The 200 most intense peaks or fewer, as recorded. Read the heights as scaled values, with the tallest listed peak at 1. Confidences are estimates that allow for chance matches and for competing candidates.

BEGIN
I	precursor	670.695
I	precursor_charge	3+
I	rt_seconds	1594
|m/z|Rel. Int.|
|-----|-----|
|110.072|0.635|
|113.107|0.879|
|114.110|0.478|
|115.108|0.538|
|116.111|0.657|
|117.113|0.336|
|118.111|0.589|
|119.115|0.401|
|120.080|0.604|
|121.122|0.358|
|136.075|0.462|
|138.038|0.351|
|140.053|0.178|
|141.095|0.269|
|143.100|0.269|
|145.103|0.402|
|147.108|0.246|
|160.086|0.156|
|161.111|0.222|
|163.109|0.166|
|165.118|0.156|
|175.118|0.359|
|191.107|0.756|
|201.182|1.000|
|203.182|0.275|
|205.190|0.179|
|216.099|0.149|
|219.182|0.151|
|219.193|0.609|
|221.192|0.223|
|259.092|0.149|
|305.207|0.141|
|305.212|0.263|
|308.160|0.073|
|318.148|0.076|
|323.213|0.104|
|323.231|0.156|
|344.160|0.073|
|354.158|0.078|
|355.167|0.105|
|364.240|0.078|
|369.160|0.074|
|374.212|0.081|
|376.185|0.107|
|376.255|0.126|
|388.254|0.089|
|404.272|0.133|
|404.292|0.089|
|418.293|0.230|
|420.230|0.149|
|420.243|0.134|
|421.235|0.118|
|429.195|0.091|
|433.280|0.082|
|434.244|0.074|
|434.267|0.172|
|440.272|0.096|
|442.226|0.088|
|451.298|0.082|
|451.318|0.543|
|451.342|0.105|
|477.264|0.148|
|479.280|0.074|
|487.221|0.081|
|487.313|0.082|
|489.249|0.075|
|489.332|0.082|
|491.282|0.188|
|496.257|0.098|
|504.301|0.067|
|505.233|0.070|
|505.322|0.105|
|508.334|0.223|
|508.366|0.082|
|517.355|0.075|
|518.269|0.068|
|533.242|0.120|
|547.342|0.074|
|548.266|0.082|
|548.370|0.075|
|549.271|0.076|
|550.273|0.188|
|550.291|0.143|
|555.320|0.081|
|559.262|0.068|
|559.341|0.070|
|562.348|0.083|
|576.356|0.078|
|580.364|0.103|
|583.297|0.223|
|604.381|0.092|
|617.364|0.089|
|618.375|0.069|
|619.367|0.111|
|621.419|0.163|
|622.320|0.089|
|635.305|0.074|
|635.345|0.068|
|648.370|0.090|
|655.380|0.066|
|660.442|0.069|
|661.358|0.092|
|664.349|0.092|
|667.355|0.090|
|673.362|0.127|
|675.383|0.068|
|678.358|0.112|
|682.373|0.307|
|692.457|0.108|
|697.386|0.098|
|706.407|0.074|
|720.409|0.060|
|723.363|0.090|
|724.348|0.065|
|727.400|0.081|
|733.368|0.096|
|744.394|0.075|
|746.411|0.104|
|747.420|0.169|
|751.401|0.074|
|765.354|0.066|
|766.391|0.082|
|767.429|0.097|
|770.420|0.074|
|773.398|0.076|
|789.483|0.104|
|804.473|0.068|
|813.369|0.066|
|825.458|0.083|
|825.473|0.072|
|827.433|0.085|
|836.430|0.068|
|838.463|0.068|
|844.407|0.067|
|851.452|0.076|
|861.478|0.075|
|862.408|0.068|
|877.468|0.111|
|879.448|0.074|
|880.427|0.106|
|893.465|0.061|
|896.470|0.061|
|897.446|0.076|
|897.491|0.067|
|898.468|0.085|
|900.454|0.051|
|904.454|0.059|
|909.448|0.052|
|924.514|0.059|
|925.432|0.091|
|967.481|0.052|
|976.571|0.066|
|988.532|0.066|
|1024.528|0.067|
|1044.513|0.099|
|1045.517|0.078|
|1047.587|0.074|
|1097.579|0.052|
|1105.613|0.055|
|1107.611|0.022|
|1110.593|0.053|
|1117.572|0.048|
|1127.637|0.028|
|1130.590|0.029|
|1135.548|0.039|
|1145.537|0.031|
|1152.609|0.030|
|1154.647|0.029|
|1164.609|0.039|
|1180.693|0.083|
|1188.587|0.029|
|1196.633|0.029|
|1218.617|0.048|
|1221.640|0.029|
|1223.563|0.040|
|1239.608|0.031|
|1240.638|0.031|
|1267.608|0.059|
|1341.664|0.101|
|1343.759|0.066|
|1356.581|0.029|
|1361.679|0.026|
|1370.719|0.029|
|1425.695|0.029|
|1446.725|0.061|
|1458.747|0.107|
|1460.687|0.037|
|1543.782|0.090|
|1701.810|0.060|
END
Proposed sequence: (itraq8)-IEEAGGFIIWAGTWR
Confidence: 60%
Could also be: none found
Identified fragments: tag reporter 113.107, tag reporter 114.110, tag reporter 115.108, tag reporter 116.111, tag reporter 117.113, tag reporter 118.111, tag reporter 119.115, tag reporter 121.122, y1 175.118, cleaved tag 305.212, b1 418.293, b2 547.342, y13-H2O++ 723.363, b4 747.420, b6 861.478, y13-NH3 1446.725

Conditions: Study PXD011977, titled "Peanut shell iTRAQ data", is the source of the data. The sample was obtained from Arachis hypogaea. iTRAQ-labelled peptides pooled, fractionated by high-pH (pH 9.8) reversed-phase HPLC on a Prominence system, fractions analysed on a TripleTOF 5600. The peptides come from proteins digested with trypsin. Acquired on TripleTOF 5600.